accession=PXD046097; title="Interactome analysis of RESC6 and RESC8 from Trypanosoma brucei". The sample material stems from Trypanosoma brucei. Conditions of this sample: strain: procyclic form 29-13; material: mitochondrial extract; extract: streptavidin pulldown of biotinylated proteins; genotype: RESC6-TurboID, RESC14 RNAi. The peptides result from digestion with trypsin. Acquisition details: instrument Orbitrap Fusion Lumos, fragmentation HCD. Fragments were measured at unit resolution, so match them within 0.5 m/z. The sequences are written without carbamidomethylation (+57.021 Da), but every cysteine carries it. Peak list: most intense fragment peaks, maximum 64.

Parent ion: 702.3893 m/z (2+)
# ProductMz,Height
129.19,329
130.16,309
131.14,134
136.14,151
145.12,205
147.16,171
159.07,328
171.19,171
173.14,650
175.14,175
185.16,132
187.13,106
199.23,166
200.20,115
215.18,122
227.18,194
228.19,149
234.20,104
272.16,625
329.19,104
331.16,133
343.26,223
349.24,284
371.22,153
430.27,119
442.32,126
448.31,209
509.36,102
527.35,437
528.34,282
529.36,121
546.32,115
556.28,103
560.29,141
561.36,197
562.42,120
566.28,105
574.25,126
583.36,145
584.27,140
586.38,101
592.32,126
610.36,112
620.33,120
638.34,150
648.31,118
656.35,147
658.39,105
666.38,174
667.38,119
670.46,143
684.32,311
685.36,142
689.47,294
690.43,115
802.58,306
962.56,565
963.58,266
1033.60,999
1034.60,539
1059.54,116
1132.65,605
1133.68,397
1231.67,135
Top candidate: TAVVACLQLVSSR 0.99
Mods: only the fixed ones; Molecular formula: C59H106N18O19S; Precursor error: +2.7 ppm; Matched intensity: 51%; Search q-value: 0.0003; Precursor neutral mass: 1402.764 Da; Order taken from the database: T1-A2
Identified fragments: 145.12 -> a(2), 173.14 -> b(2), 175.14 -> y(1), 272.16 -> b(3), 343.26 -> a(4), 349.24 -> y(3), 371.22 -> b(4), 430.27 -> y(4)-H2O, 442.32 -> b(5), 448.31 -> y(4), 561.36 -> y(5), 689.47 -> y(6), 690.43 -> y(6) 13C, 802.58 -> y(7), 962.56 -> y(8), 963.58 -> y(8) 13C, 1033.60 -> y(9), 1034.60 -> y(9) 13C, 1132.65 -> y(10), 1133.68 -> y(10) 13C, 1231.67 -> y(11)